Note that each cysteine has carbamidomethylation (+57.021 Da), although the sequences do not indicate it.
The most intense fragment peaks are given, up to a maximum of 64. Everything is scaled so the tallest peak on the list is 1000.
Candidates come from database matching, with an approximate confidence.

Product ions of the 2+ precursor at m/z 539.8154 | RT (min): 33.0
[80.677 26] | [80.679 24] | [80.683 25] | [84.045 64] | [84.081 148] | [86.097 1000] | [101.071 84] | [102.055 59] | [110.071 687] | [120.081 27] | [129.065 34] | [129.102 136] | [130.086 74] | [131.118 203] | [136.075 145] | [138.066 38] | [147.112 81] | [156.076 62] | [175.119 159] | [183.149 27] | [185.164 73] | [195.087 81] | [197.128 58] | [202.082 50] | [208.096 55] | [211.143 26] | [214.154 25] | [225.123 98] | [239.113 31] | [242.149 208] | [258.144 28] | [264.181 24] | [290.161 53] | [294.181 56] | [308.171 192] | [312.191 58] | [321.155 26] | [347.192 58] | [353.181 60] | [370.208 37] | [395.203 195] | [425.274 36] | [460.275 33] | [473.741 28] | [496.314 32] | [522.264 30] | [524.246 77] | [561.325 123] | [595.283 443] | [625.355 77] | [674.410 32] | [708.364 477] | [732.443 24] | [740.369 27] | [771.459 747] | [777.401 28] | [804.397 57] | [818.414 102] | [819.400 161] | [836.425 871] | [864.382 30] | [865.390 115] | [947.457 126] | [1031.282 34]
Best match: LGHPLTLAEK [99%]
Modified residues: none; Calculated mass: 1077.6182 Da; Precursor error: -1.9 ppm; Intensity explained: 46%; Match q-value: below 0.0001; Protein match: Aconitate hydratase, mitochondrial (A0A3Q0KGR3); Organism: Schistosoma mansoni; Neutral mass: 1077.616 Da; Stretches of unproven order: L1-H3, A8-E9
Ions assigned:
[80.677 26] "?" | [80.679 24] "?" | [80.683 25] "?" | [84.045 64] "imm(E-H2O)" | [84.081 148] "imm(K-NH3)" | [86.097 1000] "imm(L/I)" | [101.071 84] "?" | [102.055 59] "imm(E)" | [110.071 687] "imm(H)" | [120.081 27] "?" | [129.065 34] "?" | [129.102 136] "y1-H2O" | [130.086 74] "y1-NH3" | [131.118 203] "?" | [136.075 145] "?" | [138.066 38] "?" | [147.112 81] "y1" | [156.076 62] "?" | [175.119 159] "?" | [183.149 27] "?" | [185.164 73] "?" | [195.087 81] "?" | [197.128 58] "?" | [202.082 50] "?" | [208.096 55] "?" | [211.143 26] "?" | [214.154 25] "?" | [225.123 98] "?" | [239.113 31] "?" | [242.149 208] "?" | [258.144 28] "y2-H2O" | [264.181 24] "?" | [290.161 53] "b3-H2O" | [294.181 56] "internal PLT-H2O" | [308.171 192] "b3" | [312.191 58] "internal PLT" | [321.155 26] "?" | [347.192 58] "y3" | [353.181 60] "?" | [370.208 37] "?" | [395.203 195] "?" | [425.274 36] "internal PLTL" | [460.275 33] "y4" | [473.741 28] "?" | [496.314 32] "internal PLTLA" | [522.264 30] "?" | [524.246 77] "?" | [561.325 123] "y5" | [595.283 443] "?" | [625.355 77] "internal PLTLAE" | [674.410 32] "y6" | [708.364 477] "?" | [732.443 24] "b7" | [740.369 27] "?" | [771.459 747] "y7" | [777.401 28] "?" | [804.397 57] "?" | [818.414 102] "?" | [819.400 161] "?" | [836.425 871] "?" | [864.382 30] "?" | [865.390 115] "?" | [947.457 126] "?" | [1031.282 34] "?"
Further peaks fit a co-eluting peptide: LQQIAEGYR/2 at m/z 539.29, with 175.119 [y1], 242.149 [b2], 370.208 [b3], 395.203 [y3], 524.246 [y4], 595.283 [y5], 708.364 [y6], 836.425 [y7]

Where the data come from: organism=Schistosoma mansoni. Conditions of this sample: material: esophageal fragment of adult worm; time: adult, 45 days after mouse infection. The proteins underwent trypsin digestion. The data come from Q Exactive HF.